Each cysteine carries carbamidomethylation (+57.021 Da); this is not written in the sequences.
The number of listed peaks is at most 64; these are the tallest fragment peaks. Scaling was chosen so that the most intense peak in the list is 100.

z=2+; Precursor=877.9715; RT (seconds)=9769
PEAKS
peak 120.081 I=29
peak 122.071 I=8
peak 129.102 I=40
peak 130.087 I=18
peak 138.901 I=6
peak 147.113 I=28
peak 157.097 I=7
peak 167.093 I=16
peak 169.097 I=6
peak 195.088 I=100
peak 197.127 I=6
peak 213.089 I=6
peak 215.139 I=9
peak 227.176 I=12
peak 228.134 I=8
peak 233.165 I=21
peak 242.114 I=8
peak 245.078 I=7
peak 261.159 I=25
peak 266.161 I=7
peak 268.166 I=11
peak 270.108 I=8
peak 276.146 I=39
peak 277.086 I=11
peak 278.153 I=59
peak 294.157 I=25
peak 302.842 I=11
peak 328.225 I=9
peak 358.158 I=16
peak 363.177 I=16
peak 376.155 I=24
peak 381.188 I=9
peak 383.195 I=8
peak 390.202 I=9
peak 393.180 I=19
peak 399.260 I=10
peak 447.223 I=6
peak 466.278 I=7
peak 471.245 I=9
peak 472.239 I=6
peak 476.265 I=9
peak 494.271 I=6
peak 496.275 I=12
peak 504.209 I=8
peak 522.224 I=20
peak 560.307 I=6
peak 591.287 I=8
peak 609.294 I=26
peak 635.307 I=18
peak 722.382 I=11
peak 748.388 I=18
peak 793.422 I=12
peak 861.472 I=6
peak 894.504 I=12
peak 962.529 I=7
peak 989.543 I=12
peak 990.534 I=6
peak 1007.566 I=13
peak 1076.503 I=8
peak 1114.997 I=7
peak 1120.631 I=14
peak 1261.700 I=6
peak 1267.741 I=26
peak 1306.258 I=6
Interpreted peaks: y1 at 147.113, y2 at 278.153, y3 at 393.180, y4 at 522.224, y5 at 635.307, y6 at 748.388, y7 at 861.472, y8 at 962.529, b2 at 195.088, b3 at 294.157, b4 at 381.188, b5 at 494.271, b6 at 609.294, b7 at 722.382, b8 at 793.422, b10 at 1007.566, b11 at 1120.631, y1-H2O at 129.102, y1-NH3 at 130.087, y3-NH3 at 376.155, y4-H2O at 504.209, b3-H2O at 276.146, b4-H2O at 363.177, b5-H2O at 476.265, b6-H2O at 591.287, b10-H2O at 989.543, a2 at 167.093, a3 at 266.161, a5 at 466.278, internal-GV at 157.097, internal-TL-H2O at 197.127, internal-TL at 215.139, internal-LL at 227.176, internal-ED at 245.078, internal-TLL at 328.225, internal-IED at 358.158, internal-LATL at 399.260, internal-LIED at 471.245
Peptide candidates:
1) HGVSLDLATLLIEDMK: secure
Formula: C77H131N19O25S
Mass error: +0.0 ppm
Bonds covered: 14 of 15
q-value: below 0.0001
Observed mass: 1753.928 Da

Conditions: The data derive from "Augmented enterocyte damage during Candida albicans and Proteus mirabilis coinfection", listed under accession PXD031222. The study covers Candida albicans and Proteus mirabilis HI4320. Conditions of this sample: strain: HI4320; medium: KBM cell culture medium; treatment: none (unconditioned medium); time: 5 h. Digestion enzyme: trypsin. Analysis was carried out on Q Exactive HF.